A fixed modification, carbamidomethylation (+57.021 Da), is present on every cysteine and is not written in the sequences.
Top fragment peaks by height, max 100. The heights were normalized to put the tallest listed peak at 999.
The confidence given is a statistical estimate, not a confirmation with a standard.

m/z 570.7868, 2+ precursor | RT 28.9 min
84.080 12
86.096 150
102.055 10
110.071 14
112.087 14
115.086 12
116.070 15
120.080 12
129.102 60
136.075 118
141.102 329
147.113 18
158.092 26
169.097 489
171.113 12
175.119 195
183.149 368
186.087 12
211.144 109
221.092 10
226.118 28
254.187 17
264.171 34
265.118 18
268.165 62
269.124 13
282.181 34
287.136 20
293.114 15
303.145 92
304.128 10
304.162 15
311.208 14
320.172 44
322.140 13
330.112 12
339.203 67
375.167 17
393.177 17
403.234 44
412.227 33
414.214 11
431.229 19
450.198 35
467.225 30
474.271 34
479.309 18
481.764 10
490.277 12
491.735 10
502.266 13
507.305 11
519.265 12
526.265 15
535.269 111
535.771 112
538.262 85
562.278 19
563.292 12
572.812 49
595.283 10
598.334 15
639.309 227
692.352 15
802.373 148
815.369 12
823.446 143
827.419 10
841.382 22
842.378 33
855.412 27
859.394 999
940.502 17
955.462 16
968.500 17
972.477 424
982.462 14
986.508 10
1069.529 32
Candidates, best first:
1) APIGYTAYER | near certain, 99%
Monoisotopic mass: 1139.5611 Da | Bond coverage: 9 of 9 | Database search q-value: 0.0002 | Precursor neutral mass: 1139.559 Da | Peptide ends: one end was not made by the enzyme | Residues the ladder does not order: none
Explained peaks:
| m/z | ion |
|---|---|
| 859.394 | y7 |
| 169.097 | b2 |
| 972.477 | y8 |
| 183.149 | internal PI-CO |
| 141.102 | a2 |
| 639.309 | y5 |
| 175.119 | y1 |
| 86.096 | immonium L/I |
| 802.373 | y6 |
| 136.075 | immonium Y |
| 535.771 | y9++ 13C |
| 535.269 | y9++ |
| 211.144 | internal PI |
| 538.262 | y4 |
| 339.203 | b4 |
| 268.165 | internal PIG |
| 450.198 | y3-NH3 |
| 282.181 | b3 |
| 264.171 | b3-H2O |
| 474.271 | a5 |
| 1069.529 | y9 |
| 467.225 | y3 |
| 158.092 | y1-NH3 |
| 841.382 | y7-H2O |
| 287.136 | y2-NH3 |
| 431.229 | internal PIGY |
| 562.278 | precursor-NH3++ |
| 265.118 | internal YT |
| 393.177 | y6-NH3++ |
| 254.187 | a3 |
| 293.114 | internal YE |
| 526.265 | y9-H2O++ |
| 304.162 | y2 |
| 311.208 | a4 |
| 112.087 | immonium R-NH3 |
| 502.266 | b5 |
| 322.140 | internal GYT |
| 171.113 | internal IG |
| 221.092 | internal GY |
| 304.128 | internal GYT-H2O |
| 102.055 | immonium E |

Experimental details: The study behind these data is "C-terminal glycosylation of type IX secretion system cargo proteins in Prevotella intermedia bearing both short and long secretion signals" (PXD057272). Sample from Prevotella intermedia ATCC 25611 = DSM 20706. Recorded for this sample: strain: ATCC 25611; medium: brain-heart infusion and tryptic soy broth with hemin, vitamin K and cysteine; time: 24 h growth. Enzyme used for proteolysis: trypsin. Recorded on Orbitrap Fusion Lumos.